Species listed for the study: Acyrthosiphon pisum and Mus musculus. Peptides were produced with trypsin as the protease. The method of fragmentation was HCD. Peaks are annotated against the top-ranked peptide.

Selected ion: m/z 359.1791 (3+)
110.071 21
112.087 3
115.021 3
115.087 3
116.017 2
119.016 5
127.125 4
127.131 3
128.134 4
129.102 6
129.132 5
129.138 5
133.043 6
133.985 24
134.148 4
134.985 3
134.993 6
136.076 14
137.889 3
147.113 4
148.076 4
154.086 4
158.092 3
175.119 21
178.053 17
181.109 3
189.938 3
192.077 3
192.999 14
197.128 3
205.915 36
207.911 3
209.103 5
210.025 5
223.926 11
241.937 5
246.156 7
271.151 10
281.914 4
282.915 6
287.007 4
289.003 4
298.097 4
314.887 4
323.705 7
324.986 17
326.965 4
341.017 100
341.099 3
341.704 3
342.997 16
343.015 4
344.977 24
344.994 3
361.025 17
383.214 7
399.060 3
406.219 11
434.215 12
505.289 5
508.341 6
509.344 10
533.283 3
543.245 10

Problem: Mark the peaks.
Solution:
110.071 → H immonium
112.087 → R-17 immonium
133.043 → C(cam) immonium
136.076 → Y immonium
158.092 → y1-17
175.119 → y1
246.156 → y2
271.151 → b2
383.214 → y3
406.219 → a3
434.215 → b3
505.289 → a4
533.283 → b4
543.245 → y4

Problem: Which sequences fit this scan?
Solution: {"RNYVC(+57.02)HAR": "high"}

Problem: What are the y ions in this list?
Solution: y1, y2, y3 and y4.